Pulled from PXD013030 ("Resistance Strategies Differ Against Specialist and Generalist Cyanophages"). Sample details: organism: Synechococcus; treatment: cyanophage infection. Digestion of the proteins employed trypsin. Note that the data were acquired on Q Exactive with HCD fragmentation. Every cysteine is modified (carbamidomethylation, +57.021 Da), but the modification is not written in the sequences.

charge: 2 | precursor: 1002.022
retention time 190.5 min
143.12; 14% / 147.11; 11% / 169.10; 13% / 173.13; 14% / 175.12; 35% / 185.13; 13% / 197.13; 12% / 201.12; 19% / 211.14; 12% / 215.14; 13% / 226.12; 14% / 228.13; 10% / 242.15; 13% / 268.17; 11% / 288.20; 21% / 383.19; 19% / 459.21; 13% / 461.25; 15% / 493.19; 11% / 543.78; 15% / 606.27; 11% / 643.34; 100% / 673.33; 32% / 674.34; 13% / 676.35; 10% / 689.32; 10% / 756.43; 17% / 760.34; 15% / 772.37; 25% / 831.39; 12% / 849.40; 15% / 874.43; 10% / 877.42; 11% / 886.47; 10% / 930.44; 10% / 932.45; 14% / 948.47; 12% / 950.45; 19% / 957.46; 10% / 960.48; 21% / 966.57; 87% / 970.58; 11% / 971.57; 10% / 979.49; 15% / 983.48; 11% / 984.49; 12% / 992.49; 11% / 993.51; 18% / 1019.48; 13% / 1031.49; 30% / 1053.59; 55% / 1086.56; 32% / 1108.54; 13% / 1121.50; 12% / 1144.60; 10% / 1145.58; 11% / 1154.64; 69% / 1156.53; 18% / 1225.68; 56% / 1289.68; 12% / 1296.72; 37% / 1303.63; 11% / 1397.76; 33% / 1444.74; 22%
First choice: LTDEFTAATSPLLPEEIR
Match probability: 99%
Close rivals: nothing close
Modified residues: none
Share of listed intensity explained: 52%
Bond coverage: 12 of 17
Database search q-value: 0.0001
Residues whose order the peaks leave open: L1-T2, D3-E4, P11-L12, P14-E16
Interpreted peaks: 175.12 -> y1 | 288.20 -> y2 | 643.34 -> y5 | 756.43 -> y6 | 966.57 -> y8 | 1053.59 -> y9 | 1154.64 -> y10 | 1225.68 -> y11 | 1296.72 -> y12 | 1397.76 -> y13 | 215.14 -> b2 | 459.21 -> b4 | 606.27 -> b5 | 849.40 -> b8 | 950.45 -> b9 | 197.13 -> b2-H2O | 689.32 -> b6-H2O | 760.34 -> b7-H2O | 831.39 -> b8-H2O | 993.51 -> p-NH3++ | 211.14 -> internal PL | 493.19 -> internal TDEF